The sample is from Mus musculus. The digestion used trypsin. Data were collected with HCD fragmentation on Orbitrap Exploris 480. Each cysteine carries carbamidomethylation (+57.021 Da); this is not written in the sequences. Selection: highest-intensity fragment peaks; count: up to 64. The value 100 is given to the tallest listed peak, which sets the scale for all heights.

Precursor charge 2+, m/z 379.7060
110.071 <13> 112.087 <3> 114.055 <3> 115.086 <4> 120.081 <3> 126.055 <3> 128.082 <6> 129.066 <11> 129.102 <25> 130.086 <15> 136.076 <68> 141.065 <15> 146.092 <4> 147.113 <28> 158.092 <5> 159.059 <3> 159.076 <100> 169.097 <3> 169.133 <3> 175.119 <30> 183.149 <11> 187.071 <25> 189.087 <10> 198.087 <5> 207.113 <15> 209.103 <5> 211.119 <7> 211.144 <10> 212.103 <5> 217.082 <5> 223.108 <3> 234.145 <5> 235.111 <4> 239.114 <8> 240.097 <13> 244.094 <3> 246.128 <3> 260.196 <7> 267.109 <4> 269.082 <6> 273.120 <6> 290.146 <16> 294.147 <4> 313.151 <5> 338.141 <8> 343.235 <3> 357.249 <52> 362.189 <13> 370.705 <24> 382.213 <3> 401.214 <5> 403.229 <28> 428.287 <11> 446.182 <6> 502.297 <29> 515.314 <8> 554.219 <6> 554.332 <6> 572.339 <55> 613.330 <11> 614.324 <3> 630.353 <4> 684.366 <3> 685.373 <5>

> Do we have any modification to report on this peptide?
No.

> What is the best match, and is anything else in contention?
DAGSAPLK (prob. 99%)

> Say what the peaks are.
129.066 = internal-AG | 129.102 = y1-H2O | 130.086 = y1-NH3 | 147.113 = y1 | 159.076 = a2 | 169.097 = internal-AP | 183.149 = internal-PL-CO | 187.071 = b2 | 211.144 = internal-PL | 244.094 = b3 | 260.196 = y2 | 313.151 = internal-GSAP | 357.249 = y3 | 370.705 = precursor-H2O 2+ | 428.287 = y4 | 515.314 = y5 | 554.332 = y6-H2O | 572.339 = y6

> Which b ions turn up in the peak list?
b2 and b3.

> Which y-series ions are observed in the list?
y1, y2, y3, y4, y5 and y6.